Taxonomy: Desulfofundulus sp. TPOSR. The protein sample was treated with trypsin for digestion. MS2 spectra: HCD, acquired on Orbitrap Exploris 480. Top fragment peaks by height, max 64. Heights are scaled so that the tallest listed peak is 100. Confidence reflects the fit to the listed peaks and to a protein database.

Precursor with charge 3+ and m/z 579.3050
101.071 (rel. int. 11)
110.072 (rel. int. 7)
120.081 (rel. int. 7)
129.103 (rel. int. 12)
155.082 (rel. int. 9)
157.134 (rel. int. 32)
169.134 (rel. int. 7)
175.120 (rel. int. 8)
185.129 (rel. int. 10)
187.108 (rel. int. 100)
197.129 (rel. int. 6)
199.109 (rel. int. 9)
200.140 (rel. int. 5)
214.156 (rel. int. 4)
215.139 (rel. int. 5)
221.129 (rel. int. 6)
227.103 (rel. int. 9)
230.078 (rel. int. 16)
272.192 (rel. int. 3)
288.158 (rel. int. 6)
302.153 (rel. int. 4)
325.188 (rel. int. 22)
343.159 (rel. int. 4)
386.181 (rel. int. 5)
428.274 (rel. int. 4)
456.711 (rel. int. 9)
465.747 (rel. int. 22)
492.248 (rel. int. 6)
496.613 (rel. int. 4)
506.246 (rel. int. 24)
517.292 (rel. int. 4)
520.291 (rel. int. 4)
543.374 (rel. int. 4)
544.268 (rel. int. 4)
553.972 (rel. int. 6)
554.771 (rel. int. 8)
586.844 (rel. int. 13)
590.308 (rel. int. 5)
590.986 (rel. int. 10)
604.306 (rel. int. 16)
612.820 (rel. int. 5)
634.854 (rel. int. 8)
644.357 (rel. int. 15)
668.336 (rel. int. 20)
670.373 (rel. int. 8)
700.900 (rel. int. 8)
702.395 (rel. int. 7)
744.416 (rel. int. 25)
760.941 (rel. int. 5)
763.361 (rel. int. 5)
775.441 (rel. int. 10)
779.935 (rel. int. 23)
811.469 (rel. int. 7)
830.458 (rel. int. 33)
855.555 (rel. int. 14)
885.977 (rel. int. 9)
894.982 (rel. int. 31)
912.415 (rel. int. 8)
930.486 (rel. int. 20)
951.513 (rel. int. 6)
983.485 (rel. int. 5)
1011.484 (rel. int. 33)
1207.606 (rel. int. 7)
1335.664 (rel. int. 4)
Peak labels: y2 = 187.11 | y3 = 288.16 | b3 = 386.18 | b8 = 912.42 | b8 2+ = 456.71 | b9 = 1011.48 | b9 2+ = 506.25 | b10 2+ = 554.77 | b11 = 1207.61 | b11 2+ = 604.31 | b12 = 1335.66 | b12 2+ = 668.34 | a2 = 221.13 | a9 = 983.49 | internal PVQ = 325.19 | immonium Q = 101.07 | immonium H = 110.07 | immonium F = 120.08
Candidates, best first:
1. TFHNAFHGVPVQITPA | high, 99%
Formula: C81H118N22O21 | Monoisotopic mass: 1734.8842 Da | Precursor error: +5.2 ppm | Share of listed intensity explained: 39% | Bonds covered: 8 of 15 | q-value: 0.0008 | Order not fixed by the main ion series: T1-H3, N4-G8, P15-A16